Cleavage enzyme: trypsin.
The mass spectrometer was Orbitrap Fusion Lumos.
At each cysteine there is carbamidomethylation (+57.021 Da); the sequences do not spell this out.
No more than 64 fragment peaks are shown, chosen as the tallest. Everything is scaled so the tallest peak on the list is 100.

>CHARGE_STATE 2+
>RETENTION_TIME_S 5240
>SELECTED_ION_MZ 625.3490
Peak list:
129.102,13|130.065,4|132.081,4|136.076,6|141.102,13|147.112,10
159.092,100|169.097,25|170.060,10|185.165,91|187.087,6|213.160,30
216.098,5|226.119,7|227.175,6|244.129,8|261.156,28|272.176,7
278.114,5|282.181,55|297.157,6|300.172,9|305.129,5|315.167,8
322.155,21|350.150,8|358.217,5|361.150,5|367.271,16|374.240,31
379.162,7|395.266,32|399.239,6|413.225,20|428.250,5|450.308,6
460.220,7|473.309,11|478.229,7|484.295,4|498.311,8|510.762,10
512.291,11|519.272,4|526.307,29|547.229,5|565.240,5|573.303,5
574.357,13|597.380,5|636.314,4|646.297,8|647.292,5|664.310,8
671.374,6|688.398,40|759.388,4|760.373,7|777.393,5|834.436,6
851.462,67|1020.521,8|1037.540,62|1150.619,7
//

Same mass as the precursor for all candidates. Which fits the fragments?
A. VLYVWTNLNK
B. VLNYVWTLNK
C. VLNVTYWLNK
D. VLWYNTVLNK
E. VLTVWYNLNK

Answer: D, VLWYNTVLNK.

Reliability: high
Labelled peaks: immonium W = 159.092 | a2 = 185.165 | y7 = 851.462 | y8 = 1037.540 | y6 = 688.398 | y3 = 374.240 | b2 = 213.160 | y2 = 261.156 | WY-CO internal = 322.155 | y1-H2O = 129.102 | y5 = 574.357 | y4 = 473.309 | y1 = 147.112 | y8-NH3++ = 510.762 | LW internal = 300.172 | WY internal = 350.150 | y8-NH3 = 1020.521 | y2-NH3 = 244.129 | NTV internal = 315.167 | LW-CO internal = 272.176 | YNT internal = 379.162 | y9 = 1150.619 | b6-NH3 = 760.373 | YNTV internal = 478.229 | y6-NH3 = 671.374 | y7-NH3 = 834.436 | b3 = 399.239 | immonium Y = 136.076 | NTV-H2O internal = 297.157 | YNT-H2O internal = 361.150 | b6 = 777.393 | WYNT internal = 565.240 | NTVL internal = 428.250 | NT internal = 216.098 | YN internal = 278.114 | y8++ = 519.272 | b6-H2O = 759.388